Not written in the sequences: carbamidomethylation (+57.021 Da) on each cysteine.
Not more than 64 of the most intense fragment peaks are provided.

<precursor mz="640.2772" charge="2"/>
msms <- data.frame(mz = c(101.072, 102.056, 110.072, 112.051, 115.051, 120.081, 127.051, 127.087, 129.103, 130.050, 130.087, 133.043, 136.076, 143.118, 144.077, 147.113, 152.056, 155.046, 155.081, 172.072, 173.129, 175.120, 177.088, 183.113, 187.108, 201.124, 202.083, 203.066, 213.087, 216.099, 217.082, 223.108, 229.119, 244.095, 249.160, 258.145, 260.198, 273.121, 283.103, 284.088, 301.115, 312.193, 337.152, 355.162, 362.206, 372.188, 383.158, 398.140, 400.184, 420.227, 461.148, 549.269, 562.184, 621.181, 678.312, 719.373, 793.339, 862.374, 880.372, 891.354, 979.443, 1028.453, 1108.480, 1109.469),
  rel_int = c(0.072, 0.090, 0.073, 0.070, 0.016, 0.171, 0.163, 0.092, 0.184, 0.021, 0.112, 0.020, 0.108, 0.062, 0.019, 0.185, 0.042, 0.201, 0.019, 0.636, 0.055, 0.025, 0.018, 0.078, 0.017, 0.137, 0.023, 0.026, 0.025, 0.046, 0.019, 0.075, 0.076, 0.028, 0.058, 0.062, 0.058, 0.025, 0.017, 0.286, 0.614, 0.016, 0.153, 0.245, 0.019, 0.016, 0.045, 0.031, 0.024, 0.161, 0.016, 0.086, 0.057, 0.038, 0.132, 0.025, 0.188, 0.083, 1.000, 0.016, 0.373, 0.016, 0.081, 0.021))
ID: GNEVSDEECLK (prob. 0.99)
Mods: only the fixed ones
Chemical formula: C50H82N14O23S
Monoisotopic mass: 1278.5398 Da
Explained intensity: 70%
Cleavages seen: 9 of 10
Protein: N-acylneuraminate cytidylyltransferase (Cmas, Q99KK2)
Stretches of unproven order: G1-N2
Interpreted peaks:
* 102.056 = imm(E)
* 129.103 = y1-H2O
* 130.087 = y1-NH3
* 133.043 = imm(C(cam))
* 144.077 = a2
* 147.113 = y1
* 155.046 = b2-NH3
* 172.072 = b2
* 187.108 = int. VS
* 201.124 = int. EV-CO
* 203.066 = int. SD
* 216.099 = int. NE-CO
* 229.119 = int. EV
* 244.095 = int. NE
* 260.198 = y2
* 273.121 = a3
* 283.103 = b3-H2O
* 284.088 = b3-NH3
* 301.115 = b3
* 372.188 = a4
* 383.158 = b4-NH3
* 400.184 = b4
* 420.227 = y3
* 461.148 = int. SDEE
* 549.269 = y4
* 678.312 = y5
* 793.339 = y6
* 880.372 = y7
* 979.443 = y8
* 1108.480 = y9

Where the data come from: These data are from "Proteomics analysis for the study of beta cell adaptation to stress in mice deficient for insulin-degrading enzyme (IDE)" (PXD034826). Biological source: Mus musculus. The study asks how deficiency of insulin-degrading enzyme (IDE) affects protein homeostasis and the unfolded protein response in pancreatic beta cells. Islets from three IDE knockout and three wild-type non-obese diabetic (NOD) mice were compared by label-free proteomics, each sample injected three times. Sample conditions: strain: NOD; material: pancreatic islets. The digest was prepared with trypsin. The instrument was timsTOF. These are deconvoluted peaks, so an ion of higher charge, the precursor included, can appear at its 1+ m/z.